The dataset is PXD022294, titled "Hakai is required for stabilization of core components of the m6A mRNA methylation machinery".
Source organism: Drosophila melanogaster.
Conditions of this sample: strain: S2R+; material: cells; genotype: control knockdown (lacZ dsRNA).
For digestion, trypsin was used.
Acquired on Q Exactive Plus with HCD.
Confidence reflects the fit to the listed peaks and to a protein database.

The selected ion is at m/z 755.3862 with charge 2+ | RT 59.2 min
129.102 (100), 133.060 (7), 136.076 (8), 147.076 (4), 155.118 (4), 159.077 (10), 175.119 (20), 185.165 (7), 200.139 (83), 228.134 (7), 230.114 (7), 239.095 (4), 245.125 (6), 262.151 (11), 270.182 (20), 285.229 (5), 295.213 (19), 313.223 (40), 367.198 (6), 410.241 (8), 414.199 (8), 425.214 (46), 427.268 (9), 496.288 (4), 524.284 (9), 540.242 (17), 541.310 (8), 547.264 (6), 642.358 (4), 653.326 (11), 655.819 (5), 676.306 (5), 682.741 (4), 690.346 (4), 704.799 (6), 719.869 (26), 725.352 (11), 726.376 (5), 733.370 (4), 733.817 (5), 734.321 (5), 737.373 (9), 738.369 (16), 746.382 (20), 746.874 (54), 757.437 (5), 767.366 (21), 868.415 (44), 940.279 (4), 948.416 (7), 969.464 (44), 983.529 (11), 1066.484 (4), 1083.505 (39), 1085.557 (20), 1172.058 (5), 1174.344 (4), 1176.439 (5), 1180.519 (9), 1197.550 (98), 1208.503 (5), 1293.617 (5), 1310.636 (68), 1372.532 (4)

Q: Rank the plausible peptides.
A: AKINNTTNLDYSR [very strong, 99%]

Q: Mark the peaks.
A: 175.12 -> y1, 262.15 -> y2, 425.21 -> y3, 540.24 -> y4, 653.33 -> y5, 767.37 -> y6, 868.42 -> y7, 969.46 -> y8, 1083.51 -> y9, 1197.55 -> y10, 1310.64 -> y11, 655.82 -> y11++, 719.87 -> y12++, 200.14 -> b2, 313.22 -> b3, 427.27 -> b4, 541.31 -> b5, 642.36 -> b6, 1085.56 -> b10, 245.13 -> y2-NH3, 1066.48 -> y9-NH3, 1180.52 -> y10-NH3, 1293.62 -> y11-NH3, 295.21 -> b3-H2O, 410.24 -> b4-NH3, 524.28 -> b5-NH3, 726.38 -> b7-NH3, 285.23 -> a3, 746.38 -> prec-H2O++, 746.87 -> prec-NH3++, 228.13 -> int(IN), 136.08 -> imm Y

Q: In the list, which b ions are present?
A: b2, b3, b4, b5, b6 and b10.

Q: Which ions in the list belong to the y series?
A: y1, y2, y3, y4, y5, y6, y7, y8, y9, y10, y11 and y12.

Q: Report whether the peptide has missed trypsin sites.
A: Yes, 1: after K2.

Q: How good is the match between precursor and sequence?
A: Taking 755.3864 as the calculated m/z, the error equals -0.3 ppm.